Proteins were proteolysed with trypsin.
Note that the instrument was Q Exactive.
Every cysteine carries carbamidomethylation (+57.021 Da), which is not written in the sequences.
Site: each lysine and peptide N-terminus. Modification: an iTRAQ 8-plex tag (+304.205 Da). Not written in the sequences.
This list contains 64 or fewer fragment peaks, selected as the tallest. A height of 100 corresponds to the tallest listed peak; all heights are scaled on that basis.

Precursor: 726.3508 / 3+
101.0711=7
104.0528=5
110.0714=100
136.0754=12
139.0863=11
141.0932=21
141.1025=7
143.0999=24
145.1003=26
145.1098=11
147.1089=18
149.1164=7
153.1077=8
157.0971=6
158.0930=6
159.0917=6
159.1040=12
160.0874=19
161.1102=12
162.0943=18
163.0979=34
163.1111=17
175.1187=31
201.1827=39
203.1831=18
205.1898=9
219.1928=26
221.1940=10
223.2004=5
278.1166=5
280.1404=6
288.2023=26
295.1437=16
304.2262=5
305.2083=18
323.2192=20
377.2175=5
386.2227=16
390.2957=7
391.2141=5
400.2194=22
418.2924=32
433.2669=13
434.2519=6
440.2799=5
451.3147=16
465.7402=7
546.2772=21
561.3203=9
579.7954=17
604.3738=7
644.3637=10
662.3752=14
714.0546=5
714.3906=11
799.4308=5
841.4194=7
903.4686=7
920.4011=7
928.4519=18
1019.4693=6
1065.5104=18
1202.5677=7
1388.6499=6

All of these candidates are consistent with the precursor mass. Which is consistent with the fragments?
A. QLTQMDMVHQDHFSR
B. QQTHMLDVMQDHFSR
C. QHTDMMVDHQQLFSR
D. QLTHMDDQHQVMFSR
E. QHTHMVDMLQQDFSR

The answer is B.

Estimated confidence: 0.99
Explained peaks: 110.0714: imm. H; 175.1187: y1; 400.2194: b4++; 546.2772: y4; 579.7954: b7++; 662.3752: b3; 433.2669: b1; 644.3637: b3-H2O; 561.3203: b2; 920.4011: y7; 465.7402: b5++; 101.0711: imm. Q; 1019.4693: y8; 158.0930: y1-NH3; 104.0528: imm. M; 799.4308: b4